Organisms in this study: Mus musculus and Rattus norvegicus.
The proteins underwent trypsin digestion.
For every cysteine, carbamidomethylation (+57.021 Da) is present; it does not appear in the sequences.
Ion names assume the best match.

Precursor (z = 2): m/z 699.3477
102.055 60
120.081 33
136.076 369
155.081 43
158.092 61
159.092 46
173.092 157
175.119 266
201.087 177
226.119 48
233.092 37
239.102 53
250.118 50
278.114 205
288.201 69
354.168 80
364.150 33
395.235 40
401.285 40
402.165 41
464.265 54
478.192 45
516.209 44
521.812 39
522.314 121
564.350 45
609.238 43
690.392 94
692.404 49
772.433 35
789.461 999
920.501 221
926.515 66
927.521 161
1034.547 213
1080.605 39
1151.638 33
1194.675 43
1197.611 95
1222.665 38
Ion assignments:
175.119 → y(1) +R
288.201 → y(2) +L
401.285 → y(3) +I
564.350 → y(4) +Y
692.404 → y(5) +Q
789.461 → y(6) +P
395.235 → y(6)++
920.501 → y(7) +M
1034.547 → y(8) +N
1197.611 → y(9) +Y
201.087 → b(2) +AE
364.150 → b(3) +Y
478.192 → b(4) +N
609.238 → b(5) +M
158.092 → y(1)-NH3
772.433 → y(6)-NH3
173.092 → a(2)
226.119 → int. PQ
250.118 → int. YN-CO
278.114 → int. YN
102.055 → imm. E
136.076 → imm. Y
Leading candidate: AEYNMPQYILR (prob. 99%)
Modified residues: none
Formula: C63H96N16O18S
Error: -0.1 ppm
Explained intensity: 76%
Backbone bonds with an ion: 9 of 10
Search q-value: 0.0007
Precursor neutral mass: 1396.681 Da
Order not fixed by the main ion series: A1-E2